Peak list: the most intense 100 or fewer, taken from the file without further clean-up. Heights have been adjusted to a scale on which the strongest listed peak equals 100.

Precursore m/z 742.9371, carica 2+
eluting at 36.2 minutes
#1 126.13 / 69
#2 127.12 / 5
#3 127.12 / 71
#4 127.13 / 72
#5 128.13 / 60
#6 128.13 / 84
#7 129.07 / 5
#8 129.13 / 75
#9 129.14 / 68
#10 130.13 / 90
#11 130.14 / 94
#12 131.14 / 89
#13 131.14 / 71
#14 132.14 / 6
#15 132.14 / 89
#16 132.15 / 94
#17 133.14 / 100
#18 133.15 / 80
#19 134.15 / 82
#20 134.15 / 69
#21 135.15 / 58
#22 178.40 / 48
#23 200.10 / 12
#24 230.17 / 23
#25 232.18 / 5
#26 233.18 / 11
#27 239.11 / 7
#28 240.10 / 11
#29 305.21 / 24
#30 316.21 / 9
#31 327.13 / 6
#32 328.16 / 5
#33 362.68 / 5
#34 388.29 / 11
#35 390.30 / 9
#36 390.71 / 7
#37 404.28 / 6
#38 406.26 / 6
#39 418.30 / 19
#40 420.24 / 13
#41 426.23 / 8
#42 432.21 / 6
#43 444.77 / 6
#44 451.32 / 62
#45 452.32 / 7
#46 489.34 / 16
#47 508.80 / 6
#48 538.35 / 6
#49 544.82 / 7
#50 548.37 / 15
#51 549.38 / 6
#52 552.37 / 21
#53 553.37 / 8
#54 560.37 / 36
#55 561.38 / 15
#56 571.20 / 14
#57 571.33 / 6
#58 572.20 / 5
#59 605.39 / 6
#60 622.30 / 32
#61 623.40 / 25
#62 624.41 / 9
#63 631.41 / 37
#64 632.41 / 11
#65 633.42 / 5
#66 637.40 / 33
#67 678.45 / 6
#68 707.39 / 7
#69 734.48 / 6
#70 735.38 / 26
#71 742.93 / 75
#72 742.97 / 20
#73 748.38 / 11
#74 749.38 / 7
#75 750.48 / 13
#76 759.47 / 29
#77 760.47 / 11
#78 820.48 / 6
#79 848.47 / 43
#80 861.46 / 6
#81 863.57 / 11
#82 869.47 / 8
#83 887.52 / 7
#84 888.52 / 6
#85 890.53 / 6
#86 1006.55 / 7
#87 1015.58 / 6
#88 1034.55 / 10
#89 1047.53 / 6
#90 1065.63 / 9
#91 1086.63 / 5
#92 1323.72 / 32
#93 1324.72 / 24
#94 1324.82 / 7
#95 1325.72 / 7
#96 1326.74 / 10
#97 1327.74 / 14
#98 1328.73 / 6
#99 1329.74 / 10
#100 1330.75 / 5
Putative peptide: (tmtpro)-DSDLLWK(tmtpro)
Probability correct: 0.95
Mods: a TMTpro tag on the N-terminus and a TMTpro tag on K7
Molecular formula: C56[13C]14H111N11[15N]4O19
Error: +4.4 ppm
Explained intensity: 71%
Cleavages seen: 5 of 6
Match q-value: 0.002
Precursor neutral mass: 1483.860 Da
Order not fixed by the main ion series: S2-D3
Peak assignments: {"451.32": "y1", "637.40": "y2", "750.48": "y3", "863.57": "y4", "1065.63": "y6", "420.24": "b1", "622.30": "b3", "735.38": "b4", "848.47": "b5", "1034.55": "b6", "707.39": "a4", "820.48": "a5", "1006.55": "a6", "742.93": "prec^2", "305.21": "whole tag", "126.13": "reporter", "127.12": "reporter", "127.12": "reporter", "127.13": "reporter", "128.13": "reporter", "128.13": "reporter", "129.13": "reporter", "129.14": "reporter", "130.13": "reporter", "130.14": "reporter", "131.14": "reporter", "131.14": "reporter", "132.14": "reporter", "132.14": "reporter", "132.15": "reporter", "133.14": "reporter", "133.15": "reporter", "134.15": "reporter", "134.15": "reporter", "135.15": "reporter", "452.32": "y1+i"}

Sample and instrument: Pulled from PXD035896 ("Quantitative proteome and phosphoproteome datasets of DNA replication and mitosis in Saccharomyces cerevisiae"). Material from Saccharomyces cerevisiae was analysed. Cleaved with trypsin. Which fragmentation method? HCD.